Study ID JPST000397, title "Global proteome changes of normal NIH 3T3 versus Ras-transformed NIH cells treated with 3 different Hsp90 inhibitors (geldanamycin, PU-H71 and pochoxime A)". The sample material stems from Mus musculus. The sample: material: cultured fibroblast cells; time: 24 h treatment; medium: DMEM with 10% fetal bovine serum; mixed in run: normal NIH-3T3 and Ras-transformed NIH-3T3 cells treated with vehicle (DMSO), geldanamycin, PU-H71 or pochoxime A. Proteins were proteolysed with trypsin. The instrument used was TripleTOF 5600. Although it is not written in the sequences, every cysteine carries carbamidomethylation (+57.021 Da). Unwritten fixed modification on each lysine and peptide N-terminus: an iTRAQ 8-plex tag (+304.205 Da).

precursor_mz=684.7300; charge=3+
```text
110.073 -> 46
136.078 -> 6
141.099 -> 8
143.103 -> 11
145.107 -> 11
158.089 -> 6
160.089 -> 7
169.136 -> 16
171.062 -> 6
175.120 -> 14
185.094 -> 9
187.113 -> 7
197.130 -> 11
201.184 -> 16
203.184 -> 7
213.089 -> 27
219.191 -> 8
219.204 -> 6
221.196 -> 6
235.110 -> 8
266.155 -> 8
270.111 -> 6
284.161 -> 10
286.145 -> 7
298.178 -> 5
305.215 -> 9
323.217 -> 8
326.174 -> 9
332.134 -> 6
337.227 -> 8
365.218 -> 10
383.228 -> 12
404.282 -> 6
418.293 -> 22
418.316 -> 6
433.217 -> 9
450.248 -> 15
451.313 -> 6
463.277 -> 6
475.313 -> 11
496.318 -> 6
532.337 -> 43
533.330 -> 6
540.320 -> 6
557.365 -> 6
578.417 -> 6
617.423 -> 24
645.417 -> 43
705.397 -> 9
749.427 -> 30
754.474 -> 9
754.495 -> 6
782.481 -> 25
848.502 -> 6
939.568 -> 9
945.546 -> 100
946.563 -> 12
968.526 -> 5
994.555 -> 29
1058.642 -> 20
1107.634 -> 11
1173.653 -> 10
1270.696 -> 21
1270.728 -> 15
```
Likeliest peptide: IGGLHPDIPVSVIFGAR
Probability: 99%
PTMs: only the fixed ones | Formula: C88[13C]7H154N25[15N]O24 | Cleavages seen: 12 of 16 | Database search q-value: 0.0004 | From protein: 1-acylglycerol-3-phosphate O-acyltransferase ABHD5 (Abhd5, Q9DBL9) | Taxon: Mus musculus | Neutral mass: 2051.168 Da
What each peak is: 110.073 = H immonium; 175.120 = y1; 284.161 = internal PVS; 383.228 = internal PVSV; 418.293 = b1; 433.217 = y4-NH3; 450.248 = y4; 475.313 = b2; 532.337 = b3; 617.423 = a4; 645.417 = b4; 749.427 = y7; 782.481 = b5; 848.502 = y8; 945.546 = y9; 994.555 = b7; 1058.642 = y10; 1107.634 = b8; 1173.653 = y11; 1270.728 = y12